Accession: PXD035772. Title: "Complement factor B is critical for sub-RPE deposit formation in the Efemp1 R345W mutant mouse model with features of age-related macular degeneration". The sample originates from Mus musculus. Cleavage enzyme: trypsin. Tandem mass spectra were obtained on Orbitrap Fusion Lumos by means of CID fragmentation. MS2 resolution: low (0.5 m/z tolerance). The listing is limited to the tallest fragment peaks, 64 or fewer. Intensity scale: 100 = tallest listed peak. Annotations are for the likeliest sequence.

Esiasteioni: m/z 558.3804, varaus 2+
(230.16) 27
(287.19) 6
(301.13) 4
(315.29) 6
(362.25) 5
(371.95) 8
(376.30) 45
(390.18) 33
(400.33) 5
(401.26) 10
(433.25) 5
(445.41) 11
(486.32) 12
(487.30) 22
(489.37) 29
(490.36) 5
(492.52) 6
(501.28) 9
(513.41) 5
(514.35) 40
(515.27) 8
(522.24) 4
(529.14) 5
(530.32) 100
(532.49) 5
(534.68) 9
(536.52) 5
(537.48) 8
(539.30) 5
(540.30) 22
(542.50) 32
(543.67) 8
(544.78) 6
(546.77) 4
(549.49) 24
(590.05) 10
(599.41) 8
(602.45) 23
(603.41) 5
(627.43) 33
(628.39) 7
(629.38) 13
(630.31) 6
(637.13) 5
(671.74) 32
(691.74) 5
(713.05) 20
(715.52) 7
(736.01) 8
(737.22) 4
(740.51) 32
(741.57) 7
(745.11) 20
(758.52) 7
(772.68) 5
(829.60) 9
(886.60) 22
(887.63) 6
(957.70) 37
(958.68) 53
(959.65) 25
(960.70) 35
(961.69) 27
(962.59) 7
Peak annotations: 376.30 (y1) | 514.35 (b4) | 627.43 (b5) | 740.51 (b6) | 489.37 (y2) | 549.49 (prec-H2O 2+) | 602.45 (y3) | 486.32 (a4) | 401.26 (b3) | 829.60 (y6) | 599.41 (a5) | 515.27 (b4 M+1) | 715.52 (y4) | 741.57 (b6 M+1) | 628.39 (b5 M+1) | 287.19 (b1) | 772.68 (y5) | 603.41 (y3 M+1) | 490.36 (y2 M+1)
Proposed peptide: (tmt)-GGGLIIK(tmt) (prob. 99%)
Modifications: a TMT 6/10/11-plex tag on the N-terminus and a TMT 6/10/11-plex tag on K7
Formula: C46[13C]8H96N10[15N]2O12
Theoretical neutral mass: 1114.7480 Da
Error: -1.5 ppm
Intensity explained: 31%
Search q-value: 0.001
Organism: Mus musculus